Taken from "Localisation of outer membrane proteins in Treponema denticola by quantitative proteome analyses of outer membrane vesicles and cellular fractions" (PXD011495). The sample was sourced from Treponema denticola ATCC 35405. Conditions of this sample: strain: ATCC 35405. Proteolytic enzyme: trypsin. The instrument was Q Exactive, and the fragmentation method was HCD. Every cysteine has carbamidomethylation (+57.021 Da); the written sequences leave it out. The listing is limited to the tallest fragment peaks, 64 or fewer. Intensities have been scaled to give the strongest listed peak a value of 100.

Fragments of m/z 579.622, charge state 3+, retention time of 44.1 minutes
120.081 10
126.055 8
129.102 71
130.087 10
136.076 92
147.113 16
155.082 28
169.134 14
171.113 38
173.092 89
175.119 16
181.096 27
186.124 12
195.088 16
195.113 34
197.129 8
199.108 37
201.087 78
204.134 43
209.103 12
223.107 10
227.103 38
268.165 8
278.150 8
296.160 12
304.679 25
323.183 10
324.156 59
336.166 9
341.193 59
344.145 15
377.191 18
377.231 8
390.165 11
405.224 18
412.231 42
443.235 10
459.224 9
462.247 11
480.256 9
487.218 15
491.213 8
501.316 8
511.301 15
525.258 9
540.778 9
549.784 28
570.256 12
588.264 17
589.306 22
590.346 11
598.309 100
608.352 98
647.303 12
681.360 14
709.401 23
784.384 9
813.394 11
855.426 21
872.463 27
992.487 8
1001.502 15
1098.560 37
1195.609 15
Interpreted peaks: 147.113: y(1); 204.134: y(2); 341.193: y(3); 412.231: y(4); 511.301: y(5); 608.352: y(6); 304.679: y(6)++; 709.401: y(7); 872.463: y(8); 1001.502: y(9); 1098.560: y(10); 549.784: y(10)++; 1195.609: y(11); 598.309: y(11)++; 201.087: b(2); 344.145: b(3); 129.102: y(1)-H2O; 130.087: y(1)-NH3; 186.124: y(2)-H2O; 323.183: y(3)-H2O; 540.778: y(10)-H2O++; 589.306: y(11)-H2O++; 173.092: a(2); 169.134: PV-CO internal; 171.113: VA internal; 181.096: PT-H2O internal; 195.088: HG internal; 195.113: PP internal; 197.129: PV internal; 199.108: PT internal; 209.103: AH internal; 227.103: PE internal; 268.165: PVA internal; 278.150: PTP-H2O internal; 296.160: PTP internal; 324.156: PPE internal; 390.165: PEY internal; 405.224: PVAH internal; 462.247: PVAHG internal; 487.218: PPEY internal; 491.213: PEYT internal; 588.264: PPEYT internal; 136.076: Y immonium
Sequences that fit: {"AEE[Methyl]PTPPEYTPVAHGK": "90%"}
Modified residues: methylation on E3 | Backbone bonds with an ion: 13 of 15 | Protein match: Conserved domain protein (TDE_2737, Q73J39) | Position in protein: 44-59 | Organism: Treponema denticola | Order not fixed by the main ion series: A1-E2, P4-T5